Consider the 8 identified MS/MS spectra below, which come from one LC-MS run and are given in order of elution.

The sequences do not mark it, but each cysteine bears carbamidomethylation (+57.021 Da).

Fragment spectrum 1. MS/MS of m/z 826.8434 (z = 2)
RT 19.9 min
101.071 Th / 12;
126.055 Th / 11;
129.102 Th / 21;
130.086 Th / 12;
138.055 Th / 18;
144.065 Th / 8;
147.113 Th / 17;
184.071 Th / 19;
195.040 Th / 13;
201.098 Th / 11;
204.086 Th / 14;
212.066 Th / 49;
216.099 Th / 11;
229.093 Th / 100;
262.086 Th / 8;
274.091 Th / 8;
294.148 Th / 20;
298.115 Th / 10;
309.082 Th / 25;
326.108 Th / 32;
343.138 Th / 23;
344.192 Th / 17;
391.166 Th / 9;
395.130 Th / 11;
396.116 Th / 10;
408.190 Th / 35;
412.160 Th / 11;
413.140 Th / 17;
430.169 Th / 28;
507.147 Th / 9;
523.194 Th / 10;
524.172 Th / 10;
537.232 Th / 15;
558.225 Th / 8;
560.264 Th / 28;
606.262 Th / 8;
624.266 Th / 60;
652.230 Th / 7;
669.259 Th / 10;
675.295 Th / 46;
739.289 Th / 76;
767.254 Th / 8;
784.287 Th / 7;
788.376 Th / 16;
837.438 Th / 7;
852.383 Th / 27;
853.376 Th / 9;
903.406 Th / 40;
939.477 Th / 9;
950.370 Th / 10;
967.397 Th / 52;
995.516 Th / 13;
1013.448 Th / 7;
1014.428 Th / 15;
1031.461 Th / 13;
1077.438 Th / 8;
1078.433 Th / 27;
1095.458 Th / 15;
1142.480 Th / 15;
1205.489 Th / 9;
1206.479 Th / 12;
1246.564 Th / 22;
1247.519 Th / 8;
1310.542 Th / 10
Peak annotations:
- immonium Q, 101.071
- y1-H2O, 129.102
- y1-NH3, 130.086
- y1, 147.113
- a2, 201.098
- b2-NH3, 212.066
- internal SQ, 216.099
- b2, 229.093
- internal NM(+15.99), 262.086
- y2, 294.148
- b3-NH3, 326.108
- b3, 343.138
- y3-CH4SO, 344.192
- y3-NH3, 391.166
- y3, 408.190
- b4-H2O, 412.160
- b4-NH3, 413.140
- b4, 430.169
- y4, 537.232
- b5, 558.225
- y5-CH4SO, 560.264
- y5-H2O, 606.262
- y5, 624.266
- b6-NH3, 669.259
- y6-CH4SO, 675.295
- y6, 739.289
- b7-NH3, 784.287
- y7-CH4SO, 788.376
- y7, 852.383
- y8-CH4SO, 903.406
- y8-NH3, 950.370
- y8, 967.397
- y9-CH4SO, 1031.461
- y9-H2O, 1077.438
- y9-NH3, 1078.433
- y9, 1095.458
- y10-NH3, 1206.479
- y11, 1310.542
Match: NNNSQQDIDSENM(+15.99)K
Estimated probability: 99%
Molecular formula: C62H101N21O30S; Monoisotopic mass: 1651.6744 Da; Precursor mass error: -1.3 ppm; Protein match: Biorientation of chromosomes in cell division protein 1-like 1 (BOD1L1, Q8NFC6); Protein positions: 1142-1155; Order not fixed by the main ion series: none

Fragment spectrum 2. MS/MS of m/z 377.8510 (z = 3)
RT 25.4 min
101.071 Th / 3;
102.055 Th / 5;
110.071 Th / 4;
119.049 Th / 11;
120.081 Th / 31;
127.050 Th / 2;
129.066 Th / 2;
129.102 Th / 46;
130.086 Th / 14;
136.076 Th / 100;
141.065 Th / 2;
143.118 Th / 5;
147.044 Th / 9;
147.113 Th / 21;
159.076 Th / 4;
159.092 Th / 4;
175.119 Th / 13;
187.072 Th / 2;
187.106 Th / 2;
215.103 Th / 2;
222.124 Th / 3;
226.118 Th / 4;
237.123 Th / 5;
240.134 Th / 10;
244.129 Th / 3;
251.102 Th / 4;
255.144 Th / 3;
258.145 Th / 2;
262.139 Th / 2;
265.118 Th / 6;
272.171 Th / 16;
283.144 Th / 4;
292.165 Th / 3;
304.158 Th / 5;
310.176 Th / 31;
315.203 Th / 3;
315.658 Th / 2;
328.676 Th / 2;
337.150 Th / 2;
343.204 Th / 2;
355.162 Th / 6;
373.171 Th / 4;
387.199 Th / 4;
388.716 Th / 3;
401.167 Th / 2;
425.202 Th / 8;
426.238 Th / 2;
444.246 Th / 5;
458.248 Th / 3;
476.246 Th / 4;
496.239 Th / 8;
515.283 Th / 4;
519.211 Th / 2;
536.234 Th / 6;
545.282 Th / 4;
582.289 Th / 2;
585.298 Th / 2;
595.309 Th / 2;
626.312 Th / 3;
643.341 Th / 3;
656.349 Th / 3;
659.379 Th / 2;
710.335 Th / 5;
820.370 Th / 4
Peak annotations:
- immonium E, 102.055
- y1-H2O, 129.102
- y1-NH3, 130.086
- immonium Y, 136.076
- y1, 147.113
- internal AD-CO, 159.076
- internal AD, 187.072
- internal DV-CO, 187.106
- internal DV, 215.103
- internal EK-H2O, 240.134
- internal KD, 244.129
- internal EK, 258.145
- a2, 265.118
- y2-H2O, 292.165
- y2, 310.176
- internal EKD-H2O, 355.162
- internal EKD, 373.171
- internal DVAD, 401.167
- y3, 425.202
- y4, 496.239
- b4-NH3, 519.211
- b4, 536.234
- y5, 595.309
- y6, 710.335
Match: YEKDVADYK with an M+1 precursor
Estimated probability: 90%
Molecular formula: C51H75N11O18; Monoisotopic mass: 1129.5292 Da; Order not fixed by the main ion series: Y1-K3

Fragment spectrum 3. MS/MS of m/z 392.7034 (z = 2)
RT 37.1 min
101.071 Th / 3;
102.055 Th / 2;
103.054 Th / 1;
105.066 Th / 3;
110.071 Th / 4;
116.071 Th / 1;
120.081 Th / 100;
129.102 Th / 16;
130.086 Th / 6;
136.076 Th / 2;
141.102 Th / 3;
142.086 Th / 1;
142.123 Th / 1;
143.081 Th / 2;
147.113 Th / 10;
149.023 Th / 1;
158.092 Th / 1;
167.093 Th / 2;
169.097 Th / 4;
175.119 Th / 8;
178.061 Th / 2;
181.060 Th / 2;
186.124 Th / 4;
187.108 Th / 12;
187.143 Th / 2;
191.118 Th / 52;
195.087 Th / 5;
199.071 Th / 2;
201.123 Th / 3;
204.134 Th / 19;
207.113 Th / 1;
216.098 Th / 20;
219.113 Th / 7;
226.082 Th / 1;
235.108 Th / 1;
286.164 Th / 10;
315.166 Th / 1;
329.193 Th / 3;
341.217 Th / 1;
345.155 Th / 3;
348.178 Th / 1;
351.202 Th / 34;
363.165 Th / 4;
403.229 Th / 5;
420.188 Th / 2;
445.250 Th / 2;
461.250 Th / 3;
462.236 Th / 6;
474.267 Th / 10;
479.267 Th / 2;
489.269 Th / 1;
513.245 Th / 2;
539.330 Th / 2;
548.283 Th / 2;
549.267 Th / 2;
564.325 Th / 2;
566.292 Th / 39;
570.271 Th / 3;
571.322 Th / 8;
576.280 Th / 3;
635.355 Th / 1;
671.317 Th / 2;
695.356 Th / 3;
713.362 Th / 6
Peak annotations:
- immonium Q, 101.071
- immonium F, 120.081
- y1-H2O, 129.102
- y1-NH3, 130.086
- y1, 147.113
- y2-H2O, 186.124
- y2-NH3, 187.108
- a2, 191.118
- y2, 204.134
- internal FS-CO, 207.113
- internal SQ, 216.098
- b2, 219.113
- internal FS, 235.108
- internal FSQ-H2O, 345.155
- y6-H2O²⁺, 348.178
- y3, 351.202
- internal FSQ, 363.165
- internal SQFG, 420.188
- y4-H2O, 461.250
- y4-NH3, 462.236
- y5-H2O, 548.283
- y5-NH3, 549.267
- y5, 566.292
- y6-H2O, 695.356
- y6, 713.362
Match: AFSQFGK
Estimated probability: 99%
Molecular formula: C37H53N9O10; Monoisotopic mass: 783.3915 Da; Precursor mass error: +0.9 ppm; Protein match: Heterogeneous nuclear ribonucleoprotein Q (SYNCRIP, O60506); Protein positions: 357-363; Order not fixed by the main ion series: S3-Q4

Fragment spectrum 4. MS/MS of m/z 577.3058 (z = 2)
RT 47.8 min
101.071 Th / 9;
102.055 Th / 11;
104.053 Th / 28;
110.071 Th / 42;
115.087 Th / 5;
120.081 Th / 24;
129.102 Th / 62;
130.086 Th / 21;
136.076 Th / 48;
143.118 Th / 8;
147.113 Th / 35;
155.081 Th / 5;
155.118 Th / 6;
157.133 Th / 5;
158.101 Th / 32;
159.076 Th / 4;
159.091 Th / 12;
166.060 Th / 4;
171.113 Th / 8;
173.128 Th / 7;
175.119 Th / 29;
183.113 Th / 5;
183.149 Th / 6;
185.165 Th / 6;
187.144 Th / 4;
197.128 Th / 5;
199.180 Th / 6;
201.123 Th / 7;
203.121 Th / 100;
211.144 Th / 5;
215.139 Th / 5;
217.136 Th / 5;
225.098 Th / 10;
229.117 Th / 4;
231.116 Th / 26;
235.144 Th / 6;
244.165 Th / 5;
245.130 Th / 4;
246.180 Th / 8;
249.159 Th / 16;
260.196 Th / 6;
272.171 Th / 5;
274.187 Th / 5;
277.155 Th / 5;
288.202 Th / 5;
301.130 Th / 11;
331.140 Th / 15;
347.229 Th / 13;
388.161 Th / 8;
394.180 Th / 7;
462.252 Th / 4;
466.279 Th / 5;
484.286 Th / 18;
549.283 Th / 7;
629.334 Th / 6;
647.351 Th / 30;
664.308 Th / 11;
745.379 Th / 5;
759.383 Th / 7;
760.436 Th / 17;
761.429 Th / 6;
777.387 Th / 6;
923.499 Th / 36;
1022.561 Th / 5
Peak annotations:
- immonium M, 104.053
- immonium H, 110.071
- y1-H2O, 129.102
- y1-NH3, 130.086
- immonium Y, 136.076
- y1, 147.113
- internal SL-CO, 173.128
- internal SL-H2O, 183.113
- internal SL, 201.123
- a2, 203.121
- internal HS, 225.098
- b2, 231.116
- internal YI-CO, 249.159
- y2, 260.196
- internal YI, 277.155
- internal YH, 301.130
- y3, 347.229
- internal YHS, 388.161
- b3, 394.180
- y7²⁺, 462.252
- y4-H2O, 466.279
- y4, 484.286
- y5, 647.351
- y6, 760.436
- y7, 923.499
- y8, 1022.561
Match: MVYIYHSLK
Estimated probability: 99%
Molecular formula: C55H84N12O13S; Monoisotopic mass: 1152.6002 Da; Precursor mass error: -2.7 ppm; Protein match: Ribosomal oxygenase 2 (RIOX2, Q8IUF8); Protein positions: 390-398; Order not fixed by the main ion series: none

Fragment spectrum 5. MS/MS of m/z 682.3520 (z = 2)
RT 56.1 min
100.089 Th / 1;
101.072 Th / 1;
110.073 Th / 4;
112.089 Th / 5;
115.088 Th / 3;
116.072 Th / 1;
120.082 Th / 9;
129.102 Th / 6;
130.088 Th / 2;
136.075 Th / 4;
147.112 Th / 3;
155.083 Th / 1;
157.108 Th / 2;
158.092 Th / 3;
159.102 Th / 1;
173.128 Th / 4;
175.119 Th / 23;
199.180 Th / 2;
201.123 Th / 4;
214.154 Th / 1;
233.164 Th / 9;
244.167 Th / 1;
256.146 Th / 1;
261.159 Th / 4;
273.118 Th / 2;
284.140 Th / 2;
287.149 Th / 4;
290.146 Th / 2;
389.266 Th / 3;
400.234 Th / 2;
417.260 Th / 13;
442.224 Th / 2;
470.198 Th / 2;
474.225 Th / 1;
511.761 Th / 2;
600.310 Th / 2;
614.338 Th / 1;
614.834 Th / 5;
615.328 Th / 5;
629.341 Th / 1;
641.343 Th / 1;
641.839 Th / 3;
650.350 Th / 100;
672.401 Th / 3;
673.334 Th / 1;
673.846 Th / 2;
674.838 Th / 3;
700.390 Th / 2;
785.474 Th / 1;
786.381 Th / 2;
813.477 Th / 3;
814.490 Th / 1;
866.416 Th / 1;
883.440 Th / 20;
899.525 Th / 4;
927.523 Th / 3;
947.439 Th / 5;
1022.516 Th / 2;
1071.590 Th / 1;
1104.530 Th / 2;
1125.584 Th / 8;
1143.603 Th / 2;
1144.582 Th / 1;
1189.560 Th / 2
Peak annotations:
- immonium F, 120.082
- y1-H2O, 157.108
- y1-NH3, 158.092
- y1, 175.119
- a2, 233.164
- b2, 261.159
- y2-NH3, 273.118
- y2, 290.146
- a3, 389.266
- b3-NH3, 400.234
- b3, 417.260
- y7-CH4SO²⁺, 442.224
- y7²⁺, 474.225
- y5-CH4SO, 600.310
- p-CH4SO²⁺, 650.350
- a5, 672.401
- b5, 700.390
- b6, 813.477
- y7-CH4SO, 883.440
- a7, 899.525
- b7, 927.523
- y7, 947.439
- b9-CH4SO, 1125.584
Match: LFRPWLNM(+15.99)DR
Estimated probability: 99%
Molecular formula: C62H94N18O15S; Monoisotopic mass: 1362.6867 Da; Precursor mass error: +2.0 ppm; Protein match: Branched-chain-amino-acid aminotransferase, mitochondrial (BCAT2, O15382); Protein positions: 117-126; Order not fixed by the main ion series: L1-F2, P4-W5

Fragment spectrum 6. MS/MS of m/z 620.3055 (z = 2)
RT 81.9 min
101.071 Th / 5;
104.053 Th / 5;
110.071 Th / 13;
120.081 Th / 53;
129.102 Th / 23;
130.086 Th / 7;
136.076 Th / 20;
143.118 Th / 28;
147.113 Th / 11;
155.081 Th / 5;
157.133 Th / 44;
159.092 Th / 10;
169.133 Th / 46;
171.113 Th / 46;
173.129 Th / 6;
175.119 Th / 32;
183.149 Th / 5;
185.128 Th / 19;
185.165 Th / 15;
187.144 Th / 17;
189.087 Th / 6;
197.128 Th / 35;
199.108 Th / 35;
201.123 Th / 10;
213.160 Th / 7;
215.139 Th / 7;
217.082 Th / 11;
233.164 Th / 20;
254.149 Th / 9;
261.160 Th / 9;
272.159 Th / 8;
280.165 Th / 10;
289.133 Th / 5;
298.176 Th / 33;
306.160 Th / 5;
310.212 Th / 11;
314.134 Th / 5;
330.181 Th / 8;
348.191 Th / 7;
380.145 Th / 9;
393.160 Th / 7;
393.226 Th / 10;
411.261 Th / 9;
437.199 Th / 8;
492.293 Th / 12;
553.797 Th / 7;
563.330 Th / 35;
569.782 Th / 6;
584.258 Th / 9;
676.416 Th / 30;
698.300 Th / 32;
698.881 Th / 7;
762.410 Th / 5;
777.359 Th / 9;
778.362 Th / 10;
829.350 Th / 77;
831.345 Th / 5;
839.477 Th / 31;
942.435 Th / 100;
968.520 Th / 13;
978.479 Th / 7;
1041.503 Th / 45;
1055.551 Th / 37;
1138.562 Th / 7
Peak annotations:
- immonium M, 104.053
- immonium F, 120.081
- internal PV-CO, 169.133
- a2, 171.113
- y1, 175.119
- internal VL-CO, 185.165
- internal PV, 197.128
- b2, 199.108
- internal VL, 213.160
- b3-H2O, 280.165
- y2-NH3, 289.133
- b3, 298.176
- y2, 306.160
- internal PVL, 310.212
- internal MNF, 393.160
- b4, 411.261
- y3, 437.199
- y9²⁺, 569.782
- y6, 829.350
- y7, 942.435
- y8, 1041.503
- y9, 1138.562
Match: TPVLMNFMMR
Estimated probability: 99%
Molecular formula: C54H90N14O13S3; Monoisotopic mass: 1238.5974 Da; Precursor mass error: -0.8 ppm; Protein match: Growth hormone-inducible transmembrane protein (GHITM, Q9H3K2); Protein positions: 148-157; Order not fixed by the main ion series: M5-F7

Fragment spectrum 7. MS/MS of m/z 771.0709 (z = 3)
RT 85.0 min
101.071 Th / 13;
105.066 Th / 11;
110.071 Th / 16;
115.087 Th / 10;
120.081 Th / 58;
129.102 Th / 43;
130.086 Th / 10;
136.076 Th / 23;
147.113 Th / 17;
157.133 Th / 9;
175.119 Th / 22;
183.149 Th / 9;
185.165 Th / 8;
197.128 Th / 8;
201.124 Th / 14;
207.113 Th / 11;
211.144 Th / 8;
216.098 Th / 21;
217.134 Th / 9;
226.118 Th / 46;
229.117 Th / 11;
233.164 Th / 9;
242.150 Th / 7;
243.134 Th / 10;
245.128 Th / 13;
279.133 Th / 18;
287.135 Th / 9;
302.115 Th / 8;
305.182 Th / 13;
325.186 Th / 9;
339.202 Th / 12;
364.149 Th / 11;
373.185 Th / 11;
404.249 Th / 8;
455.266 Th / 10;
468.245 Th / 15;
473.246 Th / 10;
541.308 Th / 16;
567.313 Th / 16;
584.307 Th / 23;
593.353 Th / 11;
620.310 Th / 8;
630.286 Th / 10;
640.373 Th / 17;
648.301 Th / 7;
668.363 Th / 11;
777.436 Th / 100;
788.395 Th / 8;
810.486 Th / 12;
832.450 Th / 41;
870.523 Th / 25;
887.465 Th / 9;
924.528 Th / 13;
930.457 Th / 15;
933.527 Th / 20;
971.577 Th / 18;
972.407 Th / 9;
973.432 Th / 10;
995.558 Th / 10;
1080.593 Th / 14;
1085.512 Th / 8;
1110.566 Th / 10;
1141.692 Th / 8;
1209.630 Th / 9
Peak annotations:
- immonium Q, 101.071
- immonium H, 110.071
- immonium F, 120.081
- y1, 175.119
- b2, 216.098
- b3, 287.135
- internal LPPF, 455.266
- b6-CH4SO, 584.307
- y5, 593.353
- a6, 620.310
- b6-H2O, 630.286
- b6, 648.301
- y7, 777.436
- y15²⁺, 832.450
- y9, 933.527
- y10, 1080.593
- y11, 1209.630
Match: SQAM(+15.99)TLPPFLEFGVPSPAHLR
Estimated probability: 90%
Molecular formula: C106H163N27O29S; Monoisotopic mass: 2310.1831 Da; Precursor mass error: +3.4 ppm; Protein match: Ubiquitin carboxyl-terminal hydrolase 40 (USP40, Q9NVE5); Protein positions: 1002-1022; Order not fixed by the main ion series: S1-Q2, M4-L6, P7-L10, G13-V14, P15-S16, P17-L20

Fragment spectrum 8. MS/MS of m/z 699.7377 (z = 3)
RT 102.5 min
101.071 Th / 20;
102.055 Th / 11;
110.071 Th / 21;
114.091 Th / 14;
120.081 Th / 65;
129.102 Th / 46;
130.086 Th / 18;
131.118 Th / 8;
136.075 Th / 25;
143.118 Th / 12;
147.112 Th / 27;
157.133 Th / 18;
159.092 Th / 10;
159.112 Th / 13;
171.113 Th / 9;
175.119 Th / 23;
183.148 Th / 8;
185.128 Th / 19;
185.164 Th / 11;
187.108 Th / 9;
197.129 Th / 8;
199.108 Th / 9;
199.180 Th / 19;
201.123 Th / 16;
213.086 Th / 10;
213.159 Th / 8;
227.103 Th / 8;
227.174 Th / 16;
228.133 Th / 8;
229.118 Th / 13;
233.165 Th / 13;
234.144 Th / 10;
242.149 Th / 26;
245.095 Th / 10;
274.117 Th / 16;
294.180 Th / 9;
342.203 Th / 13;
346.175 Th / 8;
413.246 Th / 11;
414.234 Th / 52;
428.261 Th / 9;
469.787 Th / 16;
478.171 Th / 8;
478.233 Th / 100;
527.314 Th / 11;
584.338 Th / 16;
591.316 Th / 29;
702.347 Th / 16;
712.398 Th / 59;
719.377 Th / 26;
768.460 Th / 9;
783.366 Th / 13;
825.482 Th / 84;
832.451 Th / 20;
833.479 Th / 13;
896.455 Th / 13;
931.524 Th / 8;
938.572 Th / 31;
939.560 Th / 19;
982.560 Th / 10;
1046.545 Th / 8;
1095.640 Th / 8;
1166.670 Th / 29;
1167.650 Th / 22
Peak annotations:
- immonium Q, 101.071
- immonium E, 102.055
- y1-H2O, 129.102
- y1-NH3, 130.086
- y1, 147.112
- internal AL-CO, 157.133
- internal AL, 185.128
- internal VL-CO, 185.164
- internal II-CO, 199.180
- internal ID-CO, 201.123
- internal VL, 213.159
- internal II, 227.174
- internal ID, 229.118
- y2, 234.144
- internal QI, 242.149
- internal PM(+15.99), 245.095
- internal IID, 342.203
- b8²⁺, 413.246
- y4-CH4SO, 414.234
- b9²⁺, 469.787
- y4, 478.233
- y5-CH4SO, 527.314
- b6, 584.338
- y5, 591.316
- y6-NH3, 702.347
- b7, 712.398
- y6, 719.377
- y7-CH4SO, 768.460
- b8, 825.482
- y7, 832.451
- y8, 931.524
- b9, 938.572
- y9-CH4SO, 982.560
- y9, 1046.545
- y10-CH4SO, 1095.640
- b11, 1166.670
Match: KALEAAQIIIDVLQLPM(+15.99)SK
Estimated probability: 99%
Molecular formula: C94H165N23O28S; Monoisotopic mass: 2096.1915 Da; Precursor mass error: -0.1 ppm; Protein match: Pseudouridine-5'-phosphatase (PUDP, Q08623); Protein positions: 53-71; Order not fixed by the main ion series: K1-A6, P16-M17

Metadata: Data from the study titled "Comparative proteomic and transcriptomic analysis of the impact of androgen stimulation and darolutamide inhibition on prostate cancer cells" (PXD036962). Material from Homo sapiens was analysed. VCaP cells lysed in 5% SDS, trypsin digestion (S-trap), high-pH reverse phase fractionation into 6 fractions, 2 h nanoLC-MS/MS on Q Exactive Plus, label-free quantification with MaxQuant. Sample conditions: strain: VCaP; material: prostate cancer cell line. Digest: trypsin. MS2 spectra: HCD, acquired on Q Exactive Plus.